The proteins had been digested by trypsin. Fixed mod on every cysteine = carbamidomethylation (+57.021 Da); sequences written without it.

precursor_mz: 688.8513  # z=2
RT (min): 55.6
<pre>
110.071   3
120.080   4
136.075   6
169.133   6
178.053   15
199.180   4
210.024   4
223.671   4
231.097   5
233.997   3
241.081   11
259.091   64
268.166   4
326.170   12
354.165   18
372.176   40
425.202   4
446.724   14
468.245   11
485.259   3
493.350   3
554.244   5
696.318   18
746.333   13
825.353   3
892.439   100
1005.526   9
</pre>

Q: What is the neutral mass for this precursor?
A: (m/z − 1.00728) × 2 = 1375.688 Da.

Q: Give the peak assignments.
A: 425.202 is y3 +YDK, 554.244 is y4 +Q(+0.98), 696.318 is y6 +AA, 892.439 is y8 +PV, 446.724 is y8^2+, 1005.526 is y9 +I, 259.091 is b2 +EE, 372.176 is b3 +I, 485.259 is b4 +I, 241.081 is b2-H2O, 354.165 is b3-H2O, 231.097 is a2, 268.166 is int(PVA), 468.245 is int(PVAAQ(+0.98)), 136.075 is imm. Y

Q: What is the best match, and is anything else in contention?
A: EEIIPVAAQ(+0.98)YDK, very high, 99%

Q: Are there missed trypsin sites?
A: Missed sites: 0.

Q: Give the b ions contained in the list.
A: b2, b3 and b4.

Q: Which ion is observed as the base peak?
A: What appears at m/z 892.439 is y8, namely the last 8 residues (PVAAQYDK), charge 1+.